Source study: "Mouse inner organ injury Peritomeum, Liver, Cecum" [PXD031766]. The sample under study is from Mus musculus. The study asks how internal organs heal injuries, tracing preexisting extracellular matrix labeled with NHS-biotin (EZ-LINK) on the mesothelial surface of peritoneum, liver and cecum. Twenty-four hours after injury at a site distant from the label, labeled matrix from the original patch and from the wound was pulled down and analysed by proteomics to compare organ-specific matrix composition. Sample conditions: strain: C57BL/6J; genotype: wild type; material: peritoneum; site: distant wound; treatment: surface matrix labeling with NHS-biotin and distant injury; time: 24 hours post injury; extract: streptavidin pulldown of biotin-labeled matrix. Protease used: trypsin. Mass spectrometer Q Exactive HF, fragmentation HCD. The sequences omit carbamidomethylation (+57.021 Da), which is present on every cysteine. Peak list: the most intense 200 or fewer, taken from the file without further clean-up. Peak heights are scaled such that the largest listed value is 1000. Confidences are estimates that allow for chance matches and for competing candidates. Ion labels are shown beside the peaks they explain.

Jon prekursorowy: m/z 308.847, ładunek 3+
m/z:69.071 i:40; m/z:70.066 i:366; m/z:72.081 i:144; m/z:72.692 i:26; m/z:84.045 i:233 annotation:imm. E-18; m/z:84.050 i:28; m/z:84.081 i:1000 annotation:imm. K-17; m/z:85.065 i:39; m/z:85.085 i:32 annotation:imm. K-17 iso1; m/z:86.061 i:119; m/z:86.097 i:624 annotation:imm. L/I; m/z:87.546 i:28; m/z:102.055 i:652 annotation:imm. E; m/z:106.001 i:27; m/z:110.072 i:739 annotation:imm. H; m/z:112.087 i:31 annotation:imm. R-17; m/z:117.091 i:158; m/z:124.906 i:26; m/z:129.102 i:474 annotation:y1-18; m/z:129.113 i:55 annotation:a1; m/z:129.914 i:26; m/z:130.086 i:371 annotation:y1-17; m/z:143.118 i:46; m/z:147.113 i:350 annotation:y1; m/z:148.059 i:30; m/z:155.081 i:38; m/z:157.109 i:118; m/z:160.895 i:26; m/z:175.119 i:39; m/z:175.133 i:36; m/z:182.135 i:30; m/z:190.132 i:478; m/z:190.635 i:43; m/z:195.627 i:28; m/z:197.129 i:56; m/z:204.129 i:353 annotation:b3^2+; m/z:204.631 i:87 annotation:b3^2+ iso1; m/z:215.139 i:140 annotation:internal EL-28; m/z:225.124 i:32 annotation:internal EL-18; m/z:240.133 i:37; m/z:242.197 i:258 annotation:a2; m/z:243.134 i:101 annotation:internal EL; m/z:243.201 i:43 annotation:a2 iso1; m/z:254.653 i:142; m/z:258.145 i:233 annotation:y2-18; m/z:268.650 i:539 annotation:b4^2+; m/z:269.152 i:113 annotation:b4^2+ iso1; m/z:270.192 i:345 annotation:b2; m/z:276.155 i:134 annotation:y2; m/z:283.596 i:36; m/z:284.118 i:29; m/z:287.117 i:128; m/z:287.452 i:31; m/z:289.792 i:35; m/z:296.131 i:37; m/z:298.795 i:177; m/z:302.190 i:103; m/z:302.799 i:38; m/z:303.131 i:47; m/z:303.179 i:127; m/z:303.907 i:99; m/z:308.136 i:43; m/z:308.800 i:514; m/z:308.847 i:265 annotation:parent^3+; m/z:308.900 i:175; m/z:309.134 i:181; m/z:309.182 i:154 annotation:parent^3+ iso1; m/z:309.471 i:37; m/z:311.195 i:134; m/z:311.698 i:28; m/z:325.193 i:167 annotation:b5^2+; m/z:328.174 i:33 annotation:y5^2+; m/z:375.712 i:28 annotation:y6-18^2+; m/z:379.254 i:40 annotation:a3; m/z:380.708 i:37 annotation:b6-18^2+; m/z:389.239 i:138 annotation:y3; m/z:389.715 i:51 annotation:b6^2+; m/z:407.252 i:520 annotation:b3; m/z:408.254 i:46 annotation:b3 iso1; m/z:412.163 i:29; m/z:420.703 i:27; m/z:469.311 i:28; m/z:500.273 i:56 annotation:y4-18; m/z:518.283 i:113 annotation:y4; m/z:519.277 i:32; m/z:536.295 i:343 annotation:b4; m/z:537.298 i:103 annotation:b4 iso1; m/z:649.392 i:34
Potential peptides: {"RIHELEK": "98%"}
Elemental formula: C40H69N13O12
Theoretical neutral mass: 923.5189 Da
Matched intensity: 68%
Cleavages seen: 5 of 6
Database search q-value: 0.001
Measured neutral mass: 923.519 Da